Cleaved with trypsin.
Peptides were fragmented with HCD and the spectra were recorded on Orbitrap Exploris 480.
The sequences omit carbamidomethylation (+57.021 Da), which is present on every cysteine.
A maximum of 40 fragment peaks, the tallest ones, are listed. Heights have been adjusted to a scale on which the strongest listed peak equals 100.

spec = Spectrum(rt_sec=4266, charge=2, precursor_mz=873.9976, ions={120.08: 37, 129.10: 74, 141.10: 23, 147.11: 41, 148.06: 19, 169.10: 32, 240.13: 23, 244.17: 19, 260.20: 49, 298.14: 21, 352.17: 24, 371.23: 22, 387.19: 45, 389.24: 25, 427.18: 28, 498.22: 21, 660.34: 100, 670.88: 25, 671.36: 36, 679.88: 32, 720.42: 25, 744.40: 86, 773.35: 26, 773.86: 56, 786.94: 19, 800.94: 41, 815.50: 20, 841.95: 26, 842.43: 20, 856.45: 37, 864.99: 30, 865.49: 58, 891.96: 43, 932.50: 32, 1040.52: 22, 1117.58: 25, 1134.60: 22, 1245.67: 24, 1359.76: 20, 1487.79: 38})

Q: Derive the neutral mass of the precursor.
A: In daltons, 1745.981, from (m/z − 1.00728) × 2.

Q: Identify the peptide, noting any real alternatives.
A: FGFIVRPDANKLEIK
How sure: secure

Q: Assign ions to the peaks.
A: y1 147.11, y2 260.20, y3 389.24, y7 815.50, b3 352.17, b6 720.42, b8 932.50, b10 1117.58, b11 1245.67, b12^2 679.88, b13 1487.79, b13^2 744.40, b14^2 800.94, y1-H2O 129.10, y3-H2O 371.23, b12-H2O^2 670.88, b12-NH3^2 671.36, parent-H2O^2 864.99, parent-NH3^2 865.49, immonium F 120.08

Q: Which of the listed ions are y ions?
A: y1, y2, y3 and y7.

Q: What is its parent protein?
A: Large ribosomal subunit protein uL23 (rplW, A0A139L2V9, Bacteroides intestinalis), residues 24 to 38.